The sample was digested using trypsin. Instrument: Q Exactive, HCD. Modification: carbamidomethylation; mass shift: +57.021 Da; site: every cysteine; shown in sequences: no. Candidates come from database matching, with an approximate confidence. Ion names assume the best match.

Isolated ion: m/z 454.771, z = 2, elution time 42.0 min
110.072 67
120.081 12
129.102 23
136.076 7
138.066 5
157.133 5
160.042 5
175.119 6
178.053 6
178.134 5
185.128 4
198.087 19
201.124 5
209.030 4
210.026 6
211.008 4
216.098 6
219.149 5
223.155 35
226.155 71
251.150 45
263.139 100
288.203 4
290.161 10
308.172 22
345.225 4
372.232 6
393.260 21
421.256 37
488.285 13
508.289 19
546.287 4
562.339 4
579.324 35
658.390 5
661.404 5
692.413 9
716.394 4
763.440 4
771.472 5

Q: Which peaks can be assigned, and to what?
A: [(110.072, "immonium H"), (120.081, "immonium F"), (223.155, "a2"), (226.155, "internal PK"), (251.150, "b2"), (263.139, "y2"), (290.161, "b3-H2O"), (308.172, "b3"), (372.232, "b7++"), (393.260, "a4"), (421.256, "b4"), (488.285, "y4"), (658.390, "y6"), (771.472, "y7")]

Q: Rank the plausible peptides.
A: HLGIPKPF (prob. 99%)

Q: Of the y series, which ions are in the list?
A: y2, y4, y6 and y7.

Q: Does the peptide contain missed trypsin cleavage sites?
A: There are none.

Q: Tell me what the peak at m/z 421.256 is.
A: Assignment for m/z 421.256: b4, i.e. the first 4 residues (HLGI), charge 1+.

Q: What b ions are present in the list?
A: b2, b3, b4 and b7.